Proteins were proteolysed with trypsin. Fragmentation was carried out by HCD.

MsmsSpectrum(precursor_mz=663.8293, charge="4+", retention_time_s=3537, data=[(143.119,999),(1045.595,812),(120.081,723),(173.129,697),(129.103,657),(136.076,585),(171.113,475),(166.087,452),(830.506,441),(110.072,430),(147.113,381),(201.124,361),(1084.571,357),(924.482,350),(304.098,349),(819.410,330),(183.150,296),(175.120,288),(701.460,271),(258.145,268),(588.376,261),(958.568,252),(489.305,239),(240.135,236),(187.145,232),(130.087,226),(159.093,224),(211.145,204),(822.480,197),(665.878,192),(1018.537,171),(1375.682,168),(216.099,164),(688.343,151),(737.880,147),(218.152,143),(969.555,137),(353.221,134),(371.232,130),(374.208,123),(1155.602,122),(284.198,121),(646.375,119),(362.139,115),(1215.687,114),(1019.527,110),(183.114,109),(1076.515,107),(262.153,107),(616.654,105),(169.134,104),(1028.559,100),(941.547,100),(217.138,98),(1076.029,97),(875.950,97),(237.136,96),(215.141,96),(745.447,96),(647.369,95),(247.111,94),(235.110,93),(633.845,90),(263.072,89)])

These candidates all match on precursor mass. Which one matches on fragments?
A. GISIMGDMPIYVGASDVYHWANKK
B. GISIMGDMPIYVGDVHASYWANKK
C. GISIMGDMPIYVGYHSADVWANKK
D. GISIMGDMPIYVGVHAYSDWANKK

Option: C; peptide: GISIMGDMPIYVGYHSADVWANKK. Number of matched b and y ions: 13 for A, 13 for B, 16 for C and 13 for D.

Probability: 0.99
Peak assignments: imm. H 110.072 | y(1)-H2O 129.103 | y(1)-NH3 130.087 | imm. Y 136.076 | a(2) 143.119 | y(1) 147.113 | imm. W 159.093 | b(2) 171.113 | b(3)-H2O 240.135 | b(3) 258.145 | int(MGD) 304.098 | b(4)-H2O 353.221 | b(4) 371.232 | int(PIY) 374.208 | y(16)+++ 616.654 | y(5) 646.375 | y(12)++ 688.343 | y(13)++ 737.880 | y(6) 745.447 | y(14)++ 819.410 | y(15)++ 875.950 | y(16)++ 924.482 | y(9) 1018.537 | y(19)++ 1076.029 | y(10) 1155.602 | y(12) 1375.682